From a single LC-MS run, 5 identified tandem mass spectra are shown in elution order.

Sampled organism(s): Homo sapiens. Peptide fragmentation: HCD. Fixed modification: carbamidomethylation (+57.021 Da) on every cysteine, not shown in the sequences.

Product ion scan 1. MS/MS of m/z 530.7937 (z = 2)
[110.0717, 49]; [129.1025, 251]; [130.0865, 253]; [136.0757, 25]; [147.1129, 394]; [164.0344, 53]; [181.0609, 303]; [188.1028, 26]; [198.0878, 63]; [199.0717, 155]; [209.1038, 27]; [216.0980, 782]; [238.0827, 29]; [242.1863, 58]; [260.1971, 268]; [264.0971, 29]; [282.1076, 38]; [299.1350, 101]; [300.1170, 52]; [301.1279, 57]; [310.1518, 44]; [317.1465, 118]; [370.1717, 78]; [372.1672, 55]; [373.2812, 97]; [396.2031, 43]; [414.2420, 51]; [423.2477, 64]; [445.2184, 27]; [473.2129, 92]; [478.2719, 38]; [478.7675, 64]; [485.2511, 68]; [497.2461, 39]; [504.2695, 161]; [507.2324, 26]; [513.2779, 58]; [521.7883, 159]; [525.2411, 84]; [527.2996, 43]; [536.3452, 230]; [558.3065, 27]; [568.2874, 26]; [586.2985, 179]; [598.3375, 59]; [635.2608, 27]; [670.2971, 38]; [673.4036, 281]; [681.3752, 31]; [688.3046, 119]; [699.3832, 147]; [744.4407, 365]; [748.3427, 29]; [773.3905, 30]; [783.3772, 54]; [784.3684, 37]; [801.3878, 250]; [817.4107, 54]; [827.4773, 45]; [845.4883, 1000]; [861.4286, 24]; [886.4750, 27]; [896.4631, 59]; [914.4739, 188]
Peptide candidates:
* SQTAHYILK	0.99
Monoisotopic mass: 1059.5713 Da
Explained intensity: 83%
Species: Homo sapiens
Matched peaks:
[110.0717, 49] H immonium; [129.1025, 251] y1-H2O+; [130.0865, 253] y1-NH3+; [136.0757, 25] Y immonium; [147.1129, 394] y1+; [164.0344, 53] unknown; [181.0609, 303] unknown; [188.1028, 26] a2+; [198.0878, 63] b2-H2O+; [199.0717, 155] b2-NH3+; [209.1038, 27] int AH; [216.0980, 782] b2+; [238.0827, 29] unknown; [242.1863, 58] y2-H2O+; [260.1971, 268] y2+; [264.0971, 29] unknown; [282.1076, 38] unknown; [299.1350, 101] b3-H2O+; [300.1170, 52] b3-NH3+; [301.1279, 57] int HY; [310.1518, 44] int TAH; [317.1465, 118] b3+; [370.1717, 78] b4-H2O+; [372.1672, 55] int AHY; [373.2812, 97] y3+; [396.2031, 43] unknown; [414.2420, 51] y7-H2O++; [423.2477, 64] y7++; [445.2184, 27] unknown; [473.2129, 92] int TAHY; [478.2719, 38] y8-H2O++; [478.7675, 64] y8-NH3++; [485.2511, 68] int AHYI; [497.2461, 39] a5+; [504.2695, 161] unknown; [507.2324, 26] b5-H2O+; [513.2779, 58] unknown; [521.7883, 159] prec-H2O++; [525.2411, 84] b5+; [527.2996, 43] int HYIL; [536.3452, 230] y4+; [558.3065, 27] unknown; [568.2874, 26] unknown; [586.2985, 179] unknown; [598.3375, 59] unknown; [635.2608, 27] unknown; [670.2971, 38] b6-H2O+; [673.4036, 281] y5+; [681.3752, 31] unknown; [688.3046, 119] b6+; [699.3832, 147] unknown; [744.4407, 365] y6+; [748.3427, 29] unknown; [773.3905, 30] a7+; [783.3772, 54] b7-H2O+; [784.3684, 37] b7-NH3+; [801.3878, 250] b7+; [817.4107, 54] unknown; [827.4773, 45] y7-H2O+; [845.4883, 1000] y7+; [861.4286, 24] unknown; [886.4750, 27] a8+; [896.4631, 59] b8-H2O+; [914.4739, 188] b8+

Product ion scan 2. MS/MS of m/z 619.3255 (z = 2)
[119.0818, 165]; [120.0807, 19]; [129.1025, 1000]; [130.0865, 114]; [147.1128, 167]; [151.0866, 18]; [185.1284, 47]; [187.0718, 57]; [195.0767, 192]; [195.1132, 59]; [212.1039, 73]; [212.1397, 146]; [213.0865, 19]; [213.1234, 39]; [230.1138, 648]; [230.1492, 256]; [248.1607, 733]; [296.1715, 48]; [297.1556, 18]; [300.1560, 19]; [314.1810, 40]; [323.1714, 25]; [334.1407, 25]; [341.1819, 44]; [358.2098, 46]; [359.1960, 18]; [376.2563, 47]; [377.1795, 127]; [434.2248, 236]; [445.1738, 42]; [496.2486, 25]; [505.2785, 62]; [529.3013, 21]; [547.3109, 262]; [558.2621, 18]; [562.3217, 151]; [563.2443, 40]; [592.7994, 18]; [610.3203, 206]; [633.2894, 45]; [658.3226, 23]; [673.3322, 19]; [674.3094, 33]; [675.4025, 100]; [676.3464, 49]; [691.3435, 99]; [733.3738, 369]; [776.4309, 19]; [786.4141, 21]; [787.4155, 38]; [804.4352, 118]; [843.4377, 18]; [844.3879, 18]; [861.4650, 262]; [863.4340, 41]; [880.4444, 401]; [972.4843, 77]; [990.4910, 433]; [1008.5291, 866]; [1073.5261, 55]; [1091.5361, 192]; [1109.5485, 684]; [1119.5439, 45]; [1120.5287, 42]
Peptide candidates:
* KTQFGEIGETK	0.99
Monoisotopic mass: 1236.6350 Da
Explained intensity: 74%
Species: Homo sapiens
Matched peaks:
[119.0818, 165] unknown; [120.0807, 19] F immonium; [129.1025, 1000] y1-H2O+; [130.0865, 114] y1-NH3+; [147.1128, 167] y1+; [151.0866, 18] unknown; [185.1284, 47] unknown; [187.0718, 57] int GE; [195.0767, 192] unknown; [195.1132, 59] unknown; [212.1039, 73] int TQ-H2O; [212.1397, 146] b2-H2O+; [213.0865, 19] unknown; [213.1234, 39] b2-NH3+; [230.1138, 648] int TQ; [230.1492, 256] b2+; [248.1607, 733] y2+; [296.1715, 48] unknown; [297.1556, 18] unknown; [300.1560, 19] int GEI; [314.1810, 40] unknown; [323.1714, 25] unknown; [334.1407, 25] int FGE; [341.1819, 44] b3-NH3+; [358.2098, 46] b3+; [359.1960, 18] y3-H2O+; [376.2563, 47] unknown; [377.1795, 127] int TQF; [434.2248, 236] y4+; [445.1738, 42] unknown; [496.2486, 25] y9-NH3++; [505.2785, 62] b4+; [529.3013, 21] y5-H2O+; [547.3109, 262] y5+; [558.2621, 18] unknown; [562.3217, 151] unknown; [563.2443, 40] unknown; [592.7994, 18] unknown; [610.3203, 206] prec-H2O++; [633.2894, 45] unknown; [658.3226, 23] unknown; [673.3322, 19] b6-H2O+; [674.3094, 33] b6-NH3+; [675.4025, 100] unknown; [676.3464, 49] y6+; [691.3435, 99] b6+; [733.3738, 369] y7+; [776.4309, 19] a7+; [786.4141, 21] b7-H2O+; [787.4155, 38] unknown; [804.4352, 118] b7+; [843.4377, 18] b8-H2O+; [844.3879, 18] unknown; [861.4650, 262] unknown; [863.4340, 41] unknown; [880.4444, 401] y8+; [972.4843, 77] b9-H2O+; [990.4910, 433] b9+; [1008.5291, 866] unknown; [1073.5261, 55] b10-H2O+; [1091.5361, 192] b10+; [1109.5485, 684] y10+; [1119.5439, 45] unknown; [1120.5287, 42] unknown

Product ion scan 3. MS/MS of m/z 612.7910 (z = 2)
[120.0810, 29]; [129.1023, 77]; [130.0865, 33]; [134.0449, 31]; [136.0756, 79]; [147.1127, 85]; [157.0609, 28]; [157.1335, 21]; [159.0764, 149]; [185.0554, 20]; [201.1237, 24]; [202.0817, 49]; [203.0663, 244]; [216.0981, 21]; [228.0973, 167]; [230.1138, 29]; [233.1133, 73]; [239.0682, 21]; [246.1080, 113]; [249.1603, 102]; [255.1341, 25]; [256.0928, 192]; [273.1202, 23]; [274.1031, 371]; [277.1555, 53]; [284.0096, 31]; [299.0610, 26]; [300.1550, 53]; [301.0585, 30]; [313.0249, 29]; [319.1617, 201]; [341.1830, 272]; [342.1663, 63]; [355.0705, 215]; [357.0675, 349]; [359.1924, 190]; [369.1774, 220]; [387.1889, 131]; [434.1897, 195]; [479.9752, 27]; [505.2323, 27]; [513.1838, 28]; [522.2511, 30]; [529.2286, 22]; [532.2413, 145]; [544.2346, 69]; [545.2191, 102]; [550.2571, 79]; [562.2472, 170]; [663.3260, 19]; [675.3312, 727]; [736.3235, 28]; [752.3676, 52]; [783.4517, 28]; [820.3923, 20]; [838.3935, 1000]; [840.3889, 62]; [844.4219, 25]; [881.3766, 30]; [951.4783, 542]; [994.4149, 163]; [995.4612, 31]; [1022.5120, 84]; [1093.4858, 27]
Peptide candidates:
* SN[Deamidated]ALYLQDGDK	0.99
Monoisotopic mass: 1223.5670 Da
Explained intensity: 68%
Species: Homo sapiens
Matched peaks:
[120.0810, 29] unknown; [129.1023, 77] y1-H2O+; [130.0865, 33] y1-NH3+; [134.0449, 31] unknown; [136.0756, 79] Y immonium; [147.1127, 85] y1+; [157.0609, 28] unknown; [157.1335, 21] unknown; [159.0764, 149] unknown; [185.0554, 20] b2-H2O+; [201.1237, 24] unknown; [202.0817, 49] unknown; [203.0663, 244] b2+; [216.0981, 21] unknown; [228.0973, 167] unknown; [230.1138, 29] unknown; [233.1133, 73] unknown; [239.0682, 21] unknown; [246.1080, 113] a3+; [249.1603, 102] int LY-CO; [255.1341, 25] unknown; [256.0928, 192] b3-H2O+; [273.1202, 23] unknown; [274.1031, 371] b3+; [277.1555, 53] int LY; [284.0096, 31] unknown; [299.0610, 26] unknown; [300.1550, 53] int N[Deamidated]AL; [301.0585, 30] unknown; [313.0249, 29] unknown; [319.1617, 201] y3+; [341.1830, 272] unknown; [342.1663, 63] unknown; [355.0705, 215] unknown; [357.0675, 349] unknown; [359.1924, 190] a4+; [369.1774, 220] b4-H2O+; [387.1889, 131] b4+; [434.1897, 195] y4+; [479.9752, 27] unknown; [505.2323, 27] unknown; [513.1838, 28] unknown; [522.2511, 30] unknown; [529.2286, 22] unknown; [532.2413, 145] b5-H2O+; [544.2346, 69] y5-H2O+; [545.2191, 102] y5-NH3+; [550.2571, 79] unknown; [562.2472, 170] y5+; [663.3260, 19] unknown; [675.3312, 727] y6+; [736.3235, 28] unknown; [752.3676, 52] unknown; [783.4517, 28] unknown; [820.3923, 20] unknown; [838.3935, 1000] y7+; [840.3889, 62] unknown; [844.4219, 25] unknown; [881.3766, 30] unknown; [951.4783, 542] y8+; [994.4149, 163] unknown; [995.4612, 31] unknown; [1022.5120, 84] y9+; [1093.4858, 27] unknown

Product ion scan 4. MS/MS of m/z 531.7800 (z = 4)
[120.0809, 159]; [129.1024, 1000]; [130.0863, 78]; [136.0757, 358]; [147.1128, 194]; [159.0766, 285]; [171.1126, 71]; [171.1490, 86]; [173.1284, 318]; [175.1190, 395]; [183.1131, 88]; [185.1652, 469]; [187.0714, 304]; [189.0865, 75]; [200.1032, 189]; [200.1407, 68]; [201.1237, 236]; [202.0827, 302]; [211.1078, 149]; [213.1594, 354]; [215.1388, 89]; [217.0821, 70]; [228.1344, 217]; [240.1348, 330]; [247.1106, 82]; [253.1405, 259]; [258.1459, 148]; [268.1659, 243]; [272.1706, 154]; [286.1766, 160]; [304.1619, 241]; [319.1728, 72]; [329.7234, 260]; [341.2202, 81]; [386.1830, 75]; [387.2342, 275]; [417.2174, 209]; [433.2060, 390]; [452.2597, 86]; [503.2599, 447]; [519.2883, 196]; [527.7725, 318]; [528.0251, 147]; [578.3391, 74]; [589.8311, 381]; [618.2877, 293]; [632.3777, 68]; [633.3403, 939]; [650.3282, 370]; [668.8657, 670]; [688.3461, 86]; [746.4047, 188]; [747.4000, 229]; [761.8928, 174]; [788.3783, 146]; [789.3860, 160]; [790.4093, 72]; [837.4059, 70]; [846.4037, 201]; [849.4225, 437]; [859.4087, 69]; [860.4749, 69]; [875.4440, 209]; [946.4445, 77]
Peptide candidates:
* KEKSEGEASLYEDRIITR	0.90
Monoisotopic mass: 2123.0859 Da
Explained intensity: 31%
Species: Homo sapiens
Matched peaks:
[120.0809, 159] unknown; [129.1024, 1000] unknown; [130.0863, 78] unknown; [136.0757, 358] Y immonium; [147.1128, 194] unknown; [159.0766, 285] unknown; [171.1126, 71] unknown; [171.1490, 86] unknown; [173.1284, 318] unknown; [175.1190, 395] y1+; [183.1131, 88] unknown; [185.1652, 469] unknown; [187.0714, 304] unknown; [189.0865, 75] unknown; [200.1032, 189] unknown; [200.1407, 68] unknown; [201.1237, 236] unknown; [202.0827, 302] unknown; [211.1078, 149] unknown; [213.1594, 354] unknown; [215.1388, 89] unknown; [217.0821, 70] unknown; [228.1344, 217] b4-H2O++; [240.1348, 330] b2-H2O+; [247.1106, 82] unknown; [253.1405, 259] unknown; [258.1459, 148] b2+; [268.1659, 243] unknown; [272.1706, 154] unknown; [286.1766, 160] unknown; [304.1619, 241] unknown; [319.1728, 72] unknown; [329.7234, 260] y5++; [341.2202, 81] unknown; [386.1830, 75] b7-NH3++; [387.2342, 275] y6++; [417.2174, 209] unknown; [433.2060, 390] unknown; [452.2597, 86] unknown; [503.2599, 447] unknown; [519.2883, 196] unknown; [527.7725, 318] unknown; [528.0251, 147] unknown; [578.3391, 74] unknown; [589.8311, 381] y9++; [618.2877, 293] unknown; [632.3777, 68] unknown; [633.3403, 939] y10++; [650.3282, 370] unknown; [668.8657, 670] y11++; [688.3461, 86] unknown; [746.4047, 188] unknown; [747.4000, 229] unknown; [761.8928, 174] y13++; [788.3783, 146] b7+; [789.3860, 160] unknown; [790.4093, 72] unknown; [837.4059, 70] unknown; [846.4037, 201] unknown; [849.4225, 437] unknown; [859.4087, 69] b8+; [860.4749, 69] unknown; [875.4440, 209] unknown; [946.4445, 77] b9+

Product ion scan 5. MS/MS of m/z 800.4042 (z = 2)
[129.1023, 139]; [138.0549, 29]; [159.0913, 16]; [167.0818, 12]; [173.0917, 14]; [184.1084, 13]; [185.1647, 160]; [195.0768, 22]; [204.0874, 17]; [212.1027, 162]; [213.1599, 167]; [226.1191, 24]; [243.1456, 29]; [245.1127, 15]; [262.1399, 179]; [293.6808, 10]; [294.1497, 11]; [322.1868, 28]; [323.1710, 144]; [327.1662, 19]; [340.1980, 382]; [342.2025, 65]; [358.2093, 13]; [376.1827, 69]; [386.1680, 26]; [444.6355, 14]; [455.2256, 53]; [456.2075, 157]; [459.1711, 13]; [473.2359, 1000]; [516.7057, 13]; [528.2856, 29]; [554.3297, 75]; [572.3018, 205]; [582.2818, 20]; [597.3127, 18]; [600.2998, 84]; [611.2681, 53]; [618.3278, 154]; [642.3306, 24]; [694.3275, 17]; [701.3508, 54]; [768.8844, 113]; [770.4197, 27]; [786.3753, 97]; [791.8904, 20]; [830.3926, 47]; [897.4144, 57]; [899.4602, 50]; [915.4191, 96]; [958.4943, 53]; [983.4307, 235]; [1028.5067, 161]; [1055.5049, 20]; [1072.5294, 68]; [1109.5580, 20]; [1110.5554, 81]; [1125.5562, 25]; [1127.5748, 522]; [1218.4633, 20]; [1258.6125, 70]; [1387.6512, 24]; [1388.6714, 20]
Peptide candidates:
* VLEWNKEEVPNKD	0.99
Monoisotopic mass: 1598.7940 Da
Explained intensity: 71%
Species: Homo sapiens
Matched peaks:
[129.1023, 139] unknown; [138.0549, 29] unknown; [159.0913, 16] W immonium; [167.0818, 12] unknown; [173.0917, 14] unknown; [184.1084, 13] int PN-CO; [185.1647, 160] a2+; [195.0768, 22] unknown; [204.0874, 17] unknown; [212.1027, 162] int PN; [213.1599, 167] b2+; [226.1191, 24] unknown; [243.1456, 29] int NK; [245.1127, 15] y2-NH3+; [262.1399, 179] y2+; [293.6808, 10] unknown; [294.1497, 11] unknown; [322.1868, 28] unknown; [323.1710, 144] unknown; [327.1662, 19] unknown; [340.1980, 382] int PNK; [342.2025, 65] b3+; [358.2093, 13] unknown; [376.1827, 69] y3+; [386.1680, 26] unknown; [444.6355, 14] unknown; [455.2256, 53] y4-H2O+; [456.2075, 157] y4-NH3+; [459.1711, 13] unknown; [473.2359, 1000] y4+; [516.7057, 13] unknown; [528.2856, 29] b4+; [554.3297, 75] unknown; [572.3018, 205] y5+; [582.2818, 20] unknown; [597.3127, 18] unknown; [600.2998, 84] unknown; [611.2681, 53] unknown; [618.3278, 154] unknown; [642.3306, 24] b5+; [694.3275, 17] y11++; [701.3508, 54] y6+; [768.8844, 113] unknown; [770.4197, 27] b6+; [786.3753, 97] unknown; [791.8904, 20] prec-NH3++; [830.3926, 47] y7+; [897.4144, 57] unknown; [899.4602, 50] b7+; [915.4191, 96] unknown; [958.4943, 53] y8+; [983.4307, 235] unknown; [1028.5067, 161] b8+; [1055.5049, 20] y9-NH3+; [1072.5294, 68] y9+; [1109.5580, 20] b9-H2O+; [1110.5554, 81] b9-NH3+; [1125.5562, 25] unknown; [1127.5748, 522] b9+; [1218.4633, 20] unknown; [1258.6125, 70] y10+; [1387.6512, 24] y11+; [1388.6714, 20] unknown